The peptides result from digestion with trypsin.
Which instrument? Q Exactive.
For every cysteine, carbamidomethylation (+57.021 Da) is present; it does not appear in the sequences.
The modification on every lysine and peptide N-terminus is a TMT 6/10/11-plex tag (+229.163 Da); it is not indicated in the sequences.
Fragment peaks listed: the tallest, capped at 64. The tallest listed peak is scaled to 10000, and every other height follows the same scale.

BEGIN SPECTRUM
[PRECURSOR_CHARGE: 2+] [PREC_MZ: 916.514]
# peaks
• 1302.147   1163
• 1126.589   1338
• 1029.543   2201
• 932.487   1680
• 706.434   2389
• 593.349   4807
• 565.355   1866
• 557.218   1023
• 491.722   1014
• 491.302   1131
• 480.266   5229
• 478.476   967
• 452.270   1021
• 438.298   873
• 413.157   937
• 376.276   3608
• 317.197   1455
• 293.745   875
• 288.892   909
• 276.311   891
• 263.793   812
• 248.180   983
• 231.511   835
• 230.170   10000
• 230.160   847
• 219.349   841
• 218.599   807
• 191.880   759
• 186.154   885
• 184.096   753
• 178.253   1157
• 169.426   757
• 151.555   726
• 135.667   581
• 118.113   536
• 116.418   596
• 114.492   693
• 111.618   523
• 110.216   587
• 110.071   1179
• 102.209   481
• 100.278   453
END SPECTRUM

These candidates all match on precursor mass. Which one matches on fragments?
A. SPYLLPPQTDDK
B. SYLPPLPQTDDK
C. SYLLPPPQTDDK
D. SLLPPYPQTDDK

Final answer: C, SYLLPPPQTDDK. Matched ions (b and y): 5 for A, 6 for B, 8 for C and 4 for D.

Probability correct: 99%
Fragment assignments: 230.170 whole tag, 376.276 y1, 452.270 a2, 480.266 b2, 491.302 y2, 557.218 int PQTDD, 565.355 a3, 593.349 b3, 706.434 b4, 932.487 y6, 1029.543 y7, 1126.589 y8